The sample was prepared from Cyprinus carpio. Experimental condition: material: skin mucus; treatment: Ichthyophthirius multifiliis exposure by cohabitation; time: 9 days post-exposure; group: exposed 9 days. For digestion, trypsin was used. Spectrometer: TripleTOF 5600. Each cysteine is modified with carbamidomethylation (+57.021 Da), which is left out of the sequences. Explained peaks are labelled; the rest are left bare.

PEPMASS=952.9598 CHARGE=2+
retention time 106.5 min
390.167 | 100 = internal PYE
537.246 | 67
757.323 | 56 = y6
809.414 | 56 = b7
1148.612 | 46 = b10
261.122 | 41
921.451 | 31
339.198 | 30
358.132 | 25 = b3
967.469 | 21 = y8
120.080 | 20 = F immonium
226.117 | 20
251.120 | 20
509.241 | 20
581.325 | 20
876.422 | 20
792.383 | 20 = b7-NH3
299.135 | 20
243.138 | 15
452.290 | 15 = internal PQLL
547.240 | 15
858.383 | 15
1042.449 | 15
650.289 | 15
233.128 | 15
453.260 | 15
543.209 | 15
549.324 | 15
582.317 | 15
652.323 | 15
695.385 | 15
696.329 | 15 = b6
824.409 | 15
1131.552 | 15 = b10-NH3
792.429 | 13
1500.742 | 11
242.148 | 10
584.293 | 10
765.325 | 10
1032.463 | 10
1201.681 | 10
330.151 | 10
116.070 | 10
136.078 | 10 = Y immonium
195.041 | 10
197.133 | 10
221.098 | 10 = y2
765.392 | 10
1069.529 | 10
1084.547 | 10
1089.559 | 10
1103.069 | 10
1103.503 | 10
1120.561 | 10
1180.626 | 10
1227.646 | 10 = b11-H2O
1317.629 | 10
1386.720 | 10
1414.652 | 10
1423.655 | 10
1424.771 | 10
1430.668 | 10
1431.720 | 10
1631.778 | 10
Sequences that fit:
1. NNEPQLLEPIPYEFMA (90%)
PTMs: none; Molecular formula: C87H129N19O27S; Theoretical neutral mass: 1903.9026 Da; Mass error: +1.3 ppm; Matched intensity: 35%; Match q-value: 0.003; Residues the ladder does not order: N1-E3, P4-L6, P9-I10, P11-F14, M15-A16